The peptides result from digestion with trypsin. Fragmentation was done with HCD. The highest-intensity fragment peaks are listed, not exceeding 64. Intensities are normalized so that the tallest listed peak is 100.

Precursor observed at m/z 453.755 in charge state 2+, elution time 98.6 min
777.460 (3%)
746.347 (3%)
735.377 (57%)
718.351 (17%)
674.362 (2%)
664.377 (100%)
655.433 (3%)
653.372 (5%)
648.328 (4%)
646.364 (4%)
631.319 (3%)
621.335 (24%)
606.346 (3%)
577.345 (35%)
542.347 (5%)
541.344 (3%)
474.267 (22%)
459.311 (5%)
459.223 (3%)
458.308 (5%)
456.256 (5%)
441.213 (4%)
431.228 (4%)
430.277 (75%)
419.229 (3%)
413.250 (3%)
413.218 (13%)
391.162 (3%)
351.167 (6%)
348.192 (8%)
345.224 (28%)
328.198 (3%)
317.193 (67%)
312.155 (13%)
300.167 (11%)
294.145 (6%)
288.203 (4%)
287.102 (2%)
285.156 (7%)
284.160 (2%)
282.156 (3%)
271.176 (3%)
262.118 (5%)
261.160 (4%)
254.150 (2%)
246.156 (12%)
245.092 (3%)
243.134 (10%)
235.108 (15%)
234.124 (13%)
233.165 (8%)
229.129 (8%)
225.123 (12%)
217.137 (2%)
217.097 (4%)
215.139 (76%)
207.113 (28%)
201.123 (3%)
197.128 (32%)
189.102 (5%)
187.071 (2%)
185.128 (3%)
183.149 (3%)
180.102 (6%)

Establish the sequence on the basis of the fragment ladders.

In neutral form, the 2+ precursor at m/z 453.755 has a mass of 905.495 Da.

For the y series, read from the C-terminus and start from water plus a proton (19.018):
y2 246.156: +227.138 = possibly A + R, or L/I + N, or Q + V (order not shown)
y3 317.193: +71.037 = A
y4 430.277: +113.084 = L/I
y5 577.345: +147.068 = F
y6 664.377: +87.032 = S
y7 777.460: +113.083 = L/I
Last y ion to MH+: 129.04 = E

Result: ELSFLA<227.138>, incomplete where a mass is shown. L is written for L/I.

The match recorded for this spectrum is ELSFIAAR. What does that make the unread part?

Gap 227.138 -> AR (227.138)
Whole peptide: calculated 905.497 Da, measured 905.495.

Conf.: 0.99
Marked peaks: 246.156 (y2), 317.193 (y3), 430.277 (y4), 577.345 (y5), 664.377 (y6), 777.460 (y7), 243.134 (b2), 229.129 (y2-NH3), 300.167 (y3-NH3), 413.250 (y4-NH3), 646.364 (y6-H2O), 225.123 (b2-H2O), 312.155 (b3-H2O), 459.223 (b4-H2O), 215.139 (a2), 185.128 (IA internal), 201.123 (LS internal), 207.113 (SF-CO internal), 217.097 (SF-H2O internal), 233.165 (FI-CO internal), 235.108 (SF internal), 261.160 (FI internal), 348.192 (LSF internal), 419.229 (SFIA internal)
Apparently also in the isolation window: GINFEGLR (2+), giving 285.156 (b3), 288.203 (y2), 345.224 (y3), 474.267 (y4), 621.335 (y5), 735.377 (y6)